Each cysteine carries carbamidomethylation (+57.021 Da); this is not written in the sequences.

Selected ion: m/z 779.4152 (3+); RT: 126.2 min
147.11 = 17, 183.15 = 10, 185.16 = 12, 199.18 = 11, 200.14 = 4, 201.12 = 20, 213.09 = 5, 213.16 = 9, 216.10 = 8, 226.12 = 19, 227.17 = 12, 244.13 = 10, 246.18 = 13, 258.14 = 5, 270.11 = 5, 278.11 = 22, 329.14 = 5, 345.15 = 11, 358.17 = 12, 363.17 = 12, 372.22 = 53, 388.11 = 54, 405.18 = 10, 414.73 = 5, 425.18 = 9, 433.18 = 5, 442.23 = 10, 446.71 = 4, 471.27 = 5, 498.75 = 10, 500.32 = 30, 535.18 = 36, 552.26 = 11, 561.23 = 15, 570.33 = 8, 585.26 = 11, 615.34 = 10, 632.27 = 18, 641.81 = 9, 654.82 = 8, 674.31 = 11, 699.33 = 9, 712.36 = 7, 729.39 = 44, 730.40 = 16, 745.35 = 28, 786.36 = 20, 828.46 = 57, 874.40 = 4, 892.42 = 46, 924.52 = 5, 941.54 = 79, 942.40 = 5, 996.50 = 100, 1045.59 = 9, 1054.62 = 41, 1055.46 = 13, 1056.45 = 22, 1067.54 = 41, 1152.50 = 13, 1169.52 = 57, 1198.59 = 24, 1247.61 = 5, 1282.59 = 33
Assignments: 147.11 = y1, 183.15 = a2, 185.16 = internal LV-CO, 199.18 = internal II-CO, 213.09 = internal PD, 213.16 = internal LV, 226.12 = internal PQ, 227.17 = internal II, 244.13 = internal DK, 258.14 = y2-NH3, 270.11 = internal PDG, 278.11 = internal YN, 329.14 = internal VND, 358.17 = internal NDK, 363.17 = internal YQA, 372.22 = y3, 414.73 = y7^2+, 425.18 = internal FYN, 442.23 = internal LVND, 471.27 = y8^2+, 500.32 = y4, 561.23 = internal PDGYQ, 615.34 = y5, 632.27 = internal PDGYQA, 674.31 = b6, 712.36 = y6-NH3, 729.39 = y6, 745.35 = b7, 828.46 = y7, 874.40 = b8-H2O, 892.42 = b8, 924.52 = y8-NH3, 941.54 = y8, 1054.62 = y9, 1152.50 = b10-NH3, 1169.52 = b10
Best candidate: IPDGYQAFYNIILVNDKPQK
ID confidence: near certain
Alternatives: n/a
Formula: C109H166N26O31; Precursor mass error: +1.1 ppm; Protein match: Hemolysin (B9G79_15215, A0A1Z3NBG8); Residues whose order the peaks leave open: I1-Q6, Y9-N10, P18-Q19

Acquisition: Sample conditions: organism: Bdellovibrio bacteriovorus; material: cells; extract: whole cell extract; method: Q Exactive, HCD, 120 min gradient. Proteins were proteolysed with trypsin. Ions fragmented via HCD.